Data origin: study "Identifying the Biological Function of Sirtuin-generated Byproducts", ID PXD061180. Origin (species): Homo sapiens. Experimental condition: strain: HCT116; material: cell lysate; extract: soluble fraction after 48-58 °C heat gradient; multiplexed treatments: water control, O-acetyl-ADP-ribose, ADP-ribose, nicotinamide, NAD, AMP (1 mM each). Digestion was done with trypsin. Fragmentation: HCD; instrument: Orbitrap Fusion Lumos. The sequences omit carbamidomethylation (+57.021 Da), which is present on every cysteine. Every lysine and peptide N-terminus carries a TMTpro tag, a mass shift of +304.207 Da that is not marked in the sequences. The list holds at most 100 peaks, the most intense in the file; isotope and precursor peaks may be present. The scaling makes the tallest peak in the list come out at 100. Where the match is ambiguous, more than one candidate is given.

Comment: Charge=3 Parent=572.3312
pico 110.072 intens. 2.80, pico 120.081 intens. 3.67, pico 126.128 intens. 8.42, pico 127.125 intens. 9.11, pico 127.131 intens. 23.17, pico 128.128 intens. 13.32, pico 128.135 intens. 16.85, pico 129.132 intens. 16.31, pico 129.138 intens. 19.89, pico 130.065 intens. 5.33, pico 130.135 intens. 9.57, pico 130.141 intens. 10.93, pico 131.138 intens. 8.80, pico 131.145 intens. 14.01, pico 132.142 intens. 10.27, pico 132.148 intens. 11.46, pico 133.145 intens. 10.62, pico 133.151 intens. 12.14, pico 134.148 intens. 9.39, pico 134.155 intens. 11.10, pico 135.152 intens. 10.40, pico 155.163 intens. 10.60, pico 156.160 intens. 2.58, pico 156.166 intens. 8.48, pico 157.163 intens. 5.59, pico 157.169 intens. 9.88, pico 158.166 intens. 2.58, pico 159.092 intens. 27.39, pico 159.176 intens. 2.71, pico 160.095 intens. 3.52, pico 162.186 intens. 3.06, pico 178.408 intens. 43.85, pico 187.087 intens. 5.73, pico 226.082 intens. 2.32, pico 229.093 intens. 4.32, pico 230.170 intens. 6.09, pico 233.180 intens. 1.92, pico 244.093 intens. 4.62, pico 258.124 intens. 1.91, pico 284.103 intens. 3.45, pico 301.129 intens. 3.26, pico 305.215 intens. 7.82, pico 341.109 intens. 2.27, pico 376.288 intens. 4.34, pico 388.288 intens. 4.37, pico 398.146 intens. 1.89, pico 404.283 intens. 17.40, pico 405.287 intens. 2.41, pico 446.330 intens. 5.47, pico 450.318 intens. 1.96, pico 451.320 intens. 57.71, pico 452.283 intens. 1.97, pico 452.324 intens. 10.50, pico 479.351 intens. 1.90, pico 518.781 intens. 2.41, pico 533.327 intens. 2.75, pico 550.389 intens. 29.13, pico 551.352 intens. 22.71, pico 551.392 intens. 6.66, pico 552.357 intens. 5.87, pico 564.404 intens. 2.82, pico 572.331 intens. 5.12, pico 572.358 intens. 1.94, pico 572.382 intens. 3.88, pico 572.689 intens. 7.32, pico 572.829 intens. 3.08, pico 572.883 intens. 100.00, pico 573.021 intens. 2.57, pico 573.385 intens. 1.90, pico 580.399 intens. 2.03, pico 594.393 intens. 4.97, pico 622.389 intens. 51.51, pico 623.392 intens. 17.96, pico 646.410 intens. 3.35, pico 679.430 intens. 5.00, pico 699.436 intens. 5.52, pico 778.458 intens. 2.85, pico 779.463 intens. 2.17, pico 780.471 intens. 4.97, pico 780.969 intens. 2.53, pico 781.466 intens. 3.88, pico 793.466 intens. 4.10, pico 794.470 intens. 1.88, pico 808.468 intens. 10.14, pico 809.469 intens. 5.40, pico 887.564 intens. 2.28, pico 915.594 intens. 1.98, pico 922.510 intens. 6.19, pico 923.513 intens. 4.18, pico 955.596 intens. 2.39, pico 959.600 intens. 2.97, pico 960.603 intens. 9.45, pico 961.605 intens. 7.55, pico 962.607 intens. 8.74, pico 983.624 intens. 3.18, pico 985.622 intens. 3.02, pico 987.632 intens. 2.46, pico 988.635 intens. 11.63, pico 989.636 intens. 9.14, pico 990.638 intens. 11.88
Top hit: VFAWNNEVK (0.99)
Formula: C68[13C]14H125N15[15N]4O20 | Precursor mass error: +1.1 ppm | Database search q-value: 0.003 | Protein match: Alpha-aminoadipic semialdehyde dehydrogenase (ALDH7A1, P49419) | Protein positions: 444-452 | Precursor neutral mass: 1713.972 Da
Peak annotations: 451.32 is y1, 622.39 is b3, 550.39 is y2, 159.09 is imm. W, 127.13 is reporter, 551.35 is b2, 129.14 is reporter, 623.39 is b3 isotope, 404.28 is b1, 128.14 is reporter, 129.13 is reporter, 131.15 is reporter, 128.13 is reporter, 133.15 is reporter, 132.15 is reporter, 134.16 is reporter, 130.14 is reporter, 133.15 is reporter, 452.32 is y1 isotope, 135.15 is reporter, 132.14 is reporter, 808.47 is b4, 130.14 is reporter, 134.15 is reporter, 127.13 is reporter, 131.14 is reporter, 126.13 is reporter, 305.22 is cleaved tag, 551.39 is y2 isotope, 922.51 is b5, 552.36 is b2 isotope, 809.47 is b4 isotope, 572.33 is prec+++, 679.43 is y3, 594.39 is a3, 780.47 is a4, 244.09 is int NE, 376.29 is a1, 229.09 is int NN, 923.51 is b5 isotope, 120.08 is imm. F, 160.10 is imm. W isotope, 301.13 is int WN, 405.29 is b1 isotope, 226.08 is int NE-H2O, 258.12 is int AW